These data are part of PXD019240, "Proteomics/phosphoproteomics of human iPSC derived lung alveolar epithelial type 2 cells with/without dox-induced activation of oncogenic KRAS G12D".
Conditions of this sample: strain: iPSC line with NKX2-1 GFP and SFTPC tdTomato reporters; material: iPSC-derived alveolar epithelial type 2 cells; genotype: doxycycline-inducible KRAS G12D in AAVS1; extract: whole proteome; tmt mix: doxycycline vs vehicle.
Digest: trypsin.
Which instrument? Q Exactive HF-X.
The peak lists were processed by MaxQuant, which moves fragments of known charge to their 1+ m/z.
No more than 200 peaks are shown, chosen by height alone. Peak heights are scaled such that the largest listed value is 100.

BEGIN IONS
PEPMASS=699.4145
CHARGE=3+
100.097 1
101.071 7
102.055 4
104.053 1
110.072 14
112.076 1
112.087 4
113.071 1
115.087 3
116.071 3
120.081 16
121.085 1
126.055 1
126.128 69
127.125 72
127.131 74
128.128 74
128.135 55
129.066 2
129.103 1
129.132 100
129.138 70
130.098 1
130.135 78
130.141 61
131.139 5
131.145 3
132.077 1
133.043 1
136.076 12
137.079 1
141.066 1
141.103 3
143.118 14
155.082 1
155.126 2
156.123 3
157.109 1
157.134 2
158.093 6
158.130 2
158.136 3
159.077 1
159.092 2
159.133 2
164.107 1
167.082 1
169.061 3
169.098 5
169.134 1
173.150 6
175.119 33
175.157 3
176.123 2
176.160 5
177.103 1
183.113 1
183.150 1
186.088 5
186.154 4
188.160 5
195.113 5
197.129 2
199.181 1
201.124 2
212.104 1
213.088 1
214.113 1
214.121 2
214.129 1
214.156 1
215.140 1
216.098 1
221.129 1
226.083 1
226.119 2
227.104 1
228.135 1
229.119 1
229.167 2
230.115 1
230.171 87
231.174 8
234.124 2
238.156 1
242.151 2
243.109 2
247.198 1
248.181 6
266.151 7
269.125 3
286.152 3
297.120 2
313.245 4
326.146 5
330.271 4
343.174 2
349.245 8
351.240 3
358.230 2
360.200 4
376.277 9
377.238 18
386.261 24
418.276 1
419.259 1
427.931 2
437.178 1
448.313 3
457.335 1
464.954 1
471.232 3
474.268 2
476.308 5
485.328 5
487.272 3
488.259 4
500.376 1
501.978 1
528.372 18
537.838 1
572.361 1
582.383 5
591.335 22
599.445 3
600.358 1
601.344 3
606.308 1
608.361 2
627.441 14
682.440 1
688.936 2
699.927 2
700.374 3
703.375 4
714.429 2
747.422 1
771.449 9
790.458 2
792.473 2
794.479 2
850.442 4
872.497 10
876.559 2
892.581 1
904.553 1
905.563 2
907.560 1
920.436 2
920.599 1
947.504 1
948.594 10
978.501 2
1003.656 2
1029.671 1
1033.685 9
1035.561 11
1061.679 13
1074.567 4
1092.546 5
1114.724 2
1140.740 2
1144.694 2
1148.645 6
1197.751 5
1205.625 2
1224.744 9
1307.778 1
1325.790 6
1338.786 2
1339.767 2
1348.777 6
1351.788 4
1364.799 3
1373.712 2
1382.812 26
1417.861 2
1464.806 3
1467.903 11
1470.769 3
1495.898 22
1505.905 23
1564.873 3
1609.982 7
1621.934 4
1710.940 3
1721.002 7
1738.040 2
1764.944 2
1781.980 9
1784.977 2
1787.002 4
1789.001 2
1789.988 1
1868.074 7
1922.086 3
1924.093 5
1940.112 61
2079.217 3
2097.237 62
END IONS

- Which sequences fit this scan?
  (tmt)-FVDK(tmt)LYTGLIQGQR [very strong]

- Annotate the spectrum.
  101.071 [imm(Q)], 112.087 [imm(R-NH3)], 120.081 [imm(F)], 121.085 [imm(F) iso1], 126.128 [reporter], 127.125 [reporter], 127.131 [reporter], 128.128 [reporter], 128.135 [reporter], 129.132 [reporter], 129.138 [reporter], 130.135 [reporter], 130.141 [reporter], 131.139 [reporter], 131.145 [reporter], 136.076 [imm(Y)], 137.079 [imm(Y) iso1], 157.109 [y1-H2O], 158.093 [y1-NH3], 175.119 [y1], 176.123 [y1 iso1], 230.171 [whole tag], 231.174 [whole tag iso1], 286.152 [y2-NH3], 343.174 [y3-NH3], 349.245 [a1], 360.200 [y3], 377.238 [b1], 448.313 [a2], 471.232 [y4-NH3], 476.308 [b2], 488.259 [y4], 572.361 [int(VDK(tmt))], 591.335 [b3], 601.344 [y5], 714.429 [y6], 771.449 [y7], 872.497 [y8], 920.599 [a4], 948.594 [b4], 1033.685 [a5], 1035.561 [y9], 1061.679 [b5], 1148.645 [y10], 1224.744 [b6], 1307.778 [b7-H2O], 1325.790 [b7], 1364.799 [b8-H2O], 1382.812 [b8], 1467.903 [a9], 1495.898 [b9], 1505.905 [y11]

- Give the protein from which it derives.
  Methylmalonic aciduria type A protein, mitochondrial (MMAA, Q8IVH4), residues 85 to 98.

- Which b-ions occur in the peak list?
  b1, b2, b3, b4, b5, b6, b7, b8 and b9.

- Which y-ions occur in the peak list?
  y1, y3, y4, y5, y6, y7, y8, y9, y10 and y11.

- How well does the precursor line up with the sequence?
  Referenced to the computed m/z of 699.4138, the error is +1.0 ppm.